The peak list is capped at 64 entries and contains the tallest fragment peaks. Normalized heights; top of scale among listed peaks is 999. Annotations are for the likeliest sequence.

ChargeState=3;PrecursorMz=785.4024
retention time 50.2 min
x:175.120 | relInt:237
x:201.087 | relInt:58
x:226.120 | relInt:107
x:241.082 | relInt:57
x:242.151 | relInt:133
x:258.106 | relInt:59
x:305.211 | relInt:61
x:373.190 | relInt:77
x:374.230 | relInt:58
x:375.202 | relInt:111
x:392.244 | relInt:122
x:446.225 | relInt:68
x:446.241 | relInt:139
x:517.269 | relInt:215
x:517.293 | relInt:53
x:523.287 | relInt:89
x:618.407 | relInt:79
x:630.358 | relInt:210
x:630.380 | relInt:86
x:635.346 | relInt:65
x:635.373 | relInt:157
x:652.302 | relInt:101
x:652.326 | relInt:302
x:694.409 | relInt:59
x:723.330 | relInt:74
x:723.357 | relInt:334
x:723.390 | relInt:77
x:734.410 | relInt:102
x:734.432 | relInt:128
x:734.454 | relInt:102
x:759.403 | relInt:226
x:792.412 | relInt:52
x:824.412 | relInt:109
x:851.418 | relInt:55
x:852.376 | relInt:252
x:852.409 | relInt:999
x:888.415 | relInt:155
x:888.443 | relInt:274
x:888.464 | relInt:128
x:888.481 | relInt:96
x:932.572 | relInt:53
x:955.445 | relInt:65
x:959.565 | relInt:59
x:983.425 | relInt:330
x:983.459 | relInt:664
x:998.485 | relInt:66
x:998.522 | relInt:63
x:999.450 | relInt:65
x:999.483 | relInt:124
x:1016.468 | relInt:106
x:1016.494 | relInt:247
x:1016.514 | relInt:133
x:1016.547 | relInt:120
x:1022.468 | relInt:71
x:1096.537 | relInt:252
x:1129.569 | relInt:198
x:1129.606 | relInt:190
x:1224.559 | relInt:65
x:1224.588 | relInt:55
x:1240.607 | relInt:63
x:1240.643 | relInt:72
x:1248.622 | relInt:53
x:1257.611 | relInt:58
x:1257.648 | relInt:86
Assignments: 175.120 is y1, 792.412 is y6, 1022.468 is y8, 1248.622 is y10, 635.373 is b3, 734.432 is b4, 959.565 is b6, 851.418 is y14-H2O²⁺
Best match: [+304.2054]-TTQVPQFILDDFIQNDR - very likely
Elemental formula: C98[13C]7H164N27[15N]O33 | Calculated mass: 2353.2221 Da | Bond coverage: 7 of 16 | Protein: RNA helicase (DHX9, A0ABI7WE28) | Protein positions: 419-435 | Taxon: Felis catus

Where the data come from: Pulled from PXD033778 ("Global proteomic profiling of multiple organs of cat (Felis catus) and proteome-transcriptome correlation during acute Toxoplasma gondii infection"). The sample under study is from Felis catus. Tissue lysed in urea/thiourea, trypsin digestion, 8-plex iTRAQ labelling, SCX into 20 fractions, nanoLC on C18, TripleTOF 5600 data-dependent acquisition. Recorded for this sample: time: 7 days post-infection. Protease for the digest: trypsin. Note that the instrument was TripleTOF 5600.